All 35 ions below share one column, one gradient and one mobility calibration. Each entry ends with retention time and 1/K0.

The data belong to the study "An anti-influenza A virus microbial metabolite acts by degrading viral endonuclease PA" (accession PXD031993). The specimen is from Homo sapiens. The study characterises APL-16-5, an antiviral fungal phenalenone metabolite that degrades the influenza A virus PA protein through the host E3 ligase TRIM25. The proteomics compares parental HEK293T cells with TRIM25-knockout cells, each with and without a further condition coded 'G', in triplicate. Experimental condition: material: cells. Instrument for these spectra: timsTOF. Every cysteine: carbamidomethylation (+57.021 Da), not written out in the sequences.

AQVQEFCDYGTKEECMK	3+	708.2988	27.6	0.950
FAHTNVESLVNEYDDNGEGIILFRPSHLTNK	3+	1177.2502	66.5	1.122
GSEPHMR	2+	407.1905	7.1	0.760
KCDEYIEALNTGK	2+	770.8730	27.9	1.017
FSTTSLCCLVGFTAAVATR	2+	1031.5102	82.4	1.202
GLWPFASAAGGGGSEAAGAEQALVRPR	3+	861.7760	66.3	1.132
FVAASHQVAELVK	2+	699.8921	33.0	1.079
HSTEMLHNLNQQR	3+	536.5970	11.6	0.839
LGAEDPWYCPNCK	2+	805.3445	40.6	1.023
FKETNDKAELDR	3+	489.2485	7.9	0.816
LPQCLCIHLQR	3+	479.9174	41.4	0.795
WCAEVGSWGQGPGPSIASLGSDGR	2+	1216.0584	66.4	1.272
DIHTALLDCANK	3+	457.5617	32.8	0.765
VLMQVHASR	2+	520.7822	14.0	0.885
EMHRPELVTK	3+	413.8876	11.1	0.767
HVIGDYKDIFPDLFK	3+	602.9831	70.6	0.910
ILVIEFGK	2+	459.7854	56.5	0.825
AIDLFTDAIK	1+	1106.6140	62.0	1.239
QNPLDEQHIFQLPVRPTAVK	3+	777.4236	57.1	0.969
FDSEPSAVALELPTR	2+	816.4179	57.0	1.059
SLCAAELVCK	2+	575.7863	34.5	0.904
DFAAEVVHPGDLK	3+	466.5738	43.1	0.794
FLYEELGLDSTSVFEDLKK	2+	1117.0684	78.9	1.351
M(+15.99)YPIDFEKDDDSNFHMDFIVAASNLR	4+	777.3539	76.0	0.994
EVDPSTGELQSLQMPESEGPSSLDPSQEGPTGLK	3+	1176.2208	63.3	1.106
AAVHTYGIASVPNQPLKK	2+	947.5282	27.9	1.225
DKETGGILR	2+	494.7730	13.0	0.847
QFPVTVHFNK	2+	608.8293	38.3	0.963
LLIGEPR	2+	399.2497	30.1	0.777
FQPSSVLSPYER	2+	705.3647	47.0	1.002
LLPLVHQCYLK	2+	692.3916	44.6	1.039
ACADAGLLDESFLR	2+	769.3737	63.8	1.050
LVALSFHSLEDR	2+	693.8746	49.7	1.051
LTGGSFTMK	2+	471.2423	24.9	0.810
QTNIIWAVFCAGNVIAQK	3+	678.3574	87.2	0.967